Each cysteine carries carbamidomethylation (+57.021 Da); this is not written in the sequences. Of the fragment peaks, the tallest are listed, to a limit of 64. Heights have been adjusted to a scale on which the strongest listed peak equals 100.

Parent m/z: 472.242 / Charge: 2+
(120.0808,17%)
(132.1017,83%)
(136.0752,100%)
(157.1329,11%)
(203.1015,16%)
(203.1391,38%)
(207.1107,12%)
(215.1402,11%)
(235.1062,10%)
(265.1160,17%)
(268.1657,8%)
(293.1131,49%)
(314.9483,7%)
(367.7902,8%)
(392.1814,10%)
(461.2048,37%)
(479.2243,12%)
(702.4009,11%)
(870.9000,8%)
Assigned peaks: y1 132.1017 | y2 203.1391 | b2 293.1131 | b3 392.1814 | b4-H2O 461.2048 | a2 265.1160 | internal YA-CO 207.1107 | internal YA 235.1062 | imm. Y 136.0752
Likeliest peptide: YEVSVYAL
Confidence: secure
PTMs: none
Calculated mass: 942.4698 Da
Share of listed intensity explained: 77%
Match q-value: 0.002
From protein: Fibronectin (FN1, P02751)
Location: 1879-1886
Stretches of unproven order: Y1-E2, S4-Y6

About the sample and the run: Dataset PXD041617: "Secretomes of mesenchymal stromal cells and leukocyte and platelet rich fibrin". The sample originates from Homo sapiens. The sample: material: L-PRF conditioned medium; extract: conditioned medium, 3 kDa ultrafiltration. Protein cleavage by trypsin. MS/MS on LTQ Orbitrap Elite, fragmentation by HCD.